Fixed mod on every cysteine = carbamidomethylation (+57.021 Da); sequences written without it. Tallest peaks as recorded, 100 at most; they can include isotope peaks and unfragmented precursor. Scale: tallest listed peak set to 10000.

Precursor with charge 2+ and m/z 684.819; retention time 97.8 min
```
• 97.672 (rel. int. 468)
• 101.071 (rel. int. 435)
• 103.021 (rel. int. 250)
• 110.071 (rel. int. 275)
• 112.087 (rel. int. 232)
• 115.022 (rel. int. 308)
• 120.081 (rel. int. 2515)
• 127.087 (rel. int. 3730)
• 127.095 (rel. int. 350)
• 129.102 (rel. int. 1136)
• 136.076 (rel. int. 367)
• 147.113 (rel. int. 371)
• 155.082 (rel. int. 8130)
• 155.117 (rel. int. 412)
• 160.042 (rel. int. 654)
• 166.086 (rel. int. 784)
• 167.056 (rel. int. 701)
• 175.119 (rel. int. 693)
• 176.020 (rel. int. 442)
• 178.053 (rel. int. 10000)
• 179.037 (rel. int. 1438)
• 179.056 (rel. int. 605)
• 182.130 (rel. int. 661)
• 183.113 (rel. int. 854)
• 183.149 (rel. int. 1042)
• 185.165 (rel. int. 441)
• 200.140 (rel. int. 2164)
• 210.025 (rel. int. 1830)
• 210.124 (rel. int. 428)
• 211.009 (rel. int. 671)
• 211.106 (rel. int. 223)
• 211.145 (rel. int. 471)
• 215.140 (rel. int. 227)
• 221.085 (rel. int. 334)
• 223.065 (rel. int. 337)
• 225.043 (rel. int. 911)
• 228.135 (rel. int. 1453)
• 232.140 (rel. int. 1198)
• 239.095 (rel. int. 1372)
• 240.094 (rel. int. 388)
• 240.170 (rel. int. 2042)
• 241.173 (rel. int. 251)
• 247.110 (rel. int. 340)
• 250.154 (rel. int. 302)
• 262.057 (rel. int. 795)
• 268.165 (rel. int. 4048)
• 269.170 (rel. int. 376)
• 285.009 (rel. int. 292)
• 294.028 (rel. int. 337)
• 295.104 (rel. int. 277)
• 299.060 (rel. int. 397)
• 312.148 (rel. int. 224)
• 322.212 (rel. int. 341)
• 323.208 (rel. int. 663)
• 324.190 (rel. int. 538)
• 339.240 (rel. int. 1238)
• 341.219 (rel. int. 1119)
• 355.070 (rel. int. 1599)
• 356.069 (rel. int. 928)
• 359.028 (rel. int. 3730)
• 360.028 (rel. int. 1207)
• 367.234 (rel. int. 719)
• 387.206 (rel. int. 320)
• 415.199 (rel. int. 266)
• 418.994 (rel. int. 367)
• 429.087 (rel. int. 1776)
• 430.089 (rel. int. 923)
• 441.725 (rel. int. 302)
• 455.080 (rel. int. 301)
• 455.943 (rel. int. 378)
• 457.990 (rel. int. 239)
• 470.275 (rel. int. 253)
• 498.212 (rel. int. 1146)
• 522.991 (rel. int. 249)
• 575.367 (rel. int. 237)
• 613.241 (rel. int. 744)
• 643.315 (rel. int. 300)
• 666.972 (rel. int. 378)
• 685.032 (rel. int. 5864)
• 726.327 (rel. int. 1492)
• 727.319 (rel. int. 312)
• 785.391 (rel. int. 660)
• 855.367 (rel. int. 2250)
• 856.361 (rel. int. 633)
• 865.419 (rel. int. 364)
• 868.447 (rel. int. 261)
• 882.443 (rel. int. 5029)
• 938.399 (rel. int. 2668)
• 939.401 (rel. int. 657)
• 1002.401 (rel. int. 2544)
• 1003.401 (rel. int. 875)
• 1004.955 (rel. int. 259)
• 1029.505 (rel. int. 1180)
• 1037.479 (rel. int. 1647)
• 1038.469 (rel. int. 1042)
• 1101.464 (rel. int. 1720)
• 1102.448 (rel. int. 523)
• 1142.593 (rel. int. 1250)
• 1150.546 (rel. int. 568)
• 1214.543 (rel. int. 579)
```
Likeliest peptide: GPIVM(ox)ELDCYR
Assignment confidence: almost certain, 99%
Modified residues: oxidation on M5 | Chemical formula: C58H93N15O19S2 | Bonds covered: 8 of 10 | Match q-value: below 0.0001 | From protein: pyruvate dehydrogenase (acetyl-transferring) (LtaPh_1813400, A0A640KF87) | Residues: 269-279 | Protein's organism: Leishmania tarentolae | Observed mass: 1367.623 Da | Residues whose order the peaks leave open: G1-P2, C9-Y10
Ions assigned: 155.08 is b2+ | 268.17 is b3+ | 127.09 is a2+ | 938.40 is y7-CH4SO+ | 1002.40 is y7+ | 855.37 is y6+ | 240.17 is a3+ | 1101.46 is y8+ | 1037.48 is y8-CH4SO+ | 726.33 is y5+ | 339.24 is a4+ | 498.21 is y3+ | 1003.40 is y7+ iso1 | 613.24 is y4+ | 367.23 is b4+ | 175.12 is y1+ | 939.40 is y7-CH4SO+ iso1 | 1214.54 is y9+ | 269.17 is b3+ iso1 | 136.08 is immonium Y | 250.15 is b3-H2O+ | 643.32 is b6+ | 241.17 is a3+ iso1 | 112.09 is immonium R-NH3
Probably mixed in: QVLFPPNNLDGR, 2+, precursor 685.36. Ions: 228.14 is b2+ | 232.14 is y2+ | 341.22 is b3+ | 785.39 is y7+ | 882.44 is y8+ | 1029.51 is y9+ | 1142.59 is y10+

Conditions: Organisms in this study: Leishmania tarentolae and Trypanosoma cruzi cruzi. Cleavage enzyme: trypsin. Tandem mass spectra were obtained on Q Exactive.